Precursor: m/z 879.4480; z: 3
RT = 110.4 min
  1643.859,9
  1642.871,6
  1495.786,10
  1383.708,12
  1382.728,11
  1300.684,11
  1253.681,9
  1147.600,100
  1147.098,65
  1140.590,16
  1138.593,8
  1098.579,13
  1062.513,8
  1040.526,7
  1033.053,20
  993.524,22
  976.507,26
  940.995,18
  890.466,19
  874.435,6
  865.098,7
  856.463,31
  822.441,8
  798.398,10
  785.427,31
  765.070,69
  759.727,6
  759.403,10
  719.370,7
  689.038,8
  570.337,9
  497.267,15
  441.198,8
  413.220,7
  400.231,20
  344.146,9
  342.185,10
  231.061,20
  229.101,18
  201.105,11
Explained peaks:
ion	m/z
y20++ M+1	1147.600
y20+++	765.070
y20++	1147.098
y8	856.463
y7	785.427
y17++	976.507
y9	993.524
y3	400.231
y18++	1033.053
b2	231.061
y15++	890.466
internal PM	229.101
y16++	940.995
y10	1140.590
y9++	497.267
y19++	1098.579
y12	1382.728
internal PM-CO	201.105
internal IPM	342.185
y13	1495.786
y5	570.337
y11	1253.681
b3	344.146
b19++	1062.513
b4	441.198
y20-NH3++	1138.593
internal PMLA	413.220
y14	1642.871
Suggested sequence: DDIPMLATHFIELFHASQGLPQR
Confidence: 99%
Elemental formula: C119H182N32O34S; Intensity explained: 86%; Cleavages seen: 18 of 22; Species: Paracoccus denitrificans; Order not shown by the fragments: S17-Q18, P21-R23

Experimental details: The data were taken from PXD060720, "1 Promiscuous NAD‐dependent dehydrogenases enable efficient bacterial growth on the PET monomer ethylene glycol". Species of origin: Paracoccus denitrificans SD1. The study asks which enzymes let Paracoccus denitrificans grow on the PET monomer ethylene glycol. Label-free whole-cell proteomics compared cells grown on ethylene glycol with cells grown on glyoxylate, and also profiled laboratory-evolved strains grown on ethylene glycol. Experimental condition: material: cells. The digestion used trypsin. These are HCD spectra acquired on Orbitrap Exploris 480.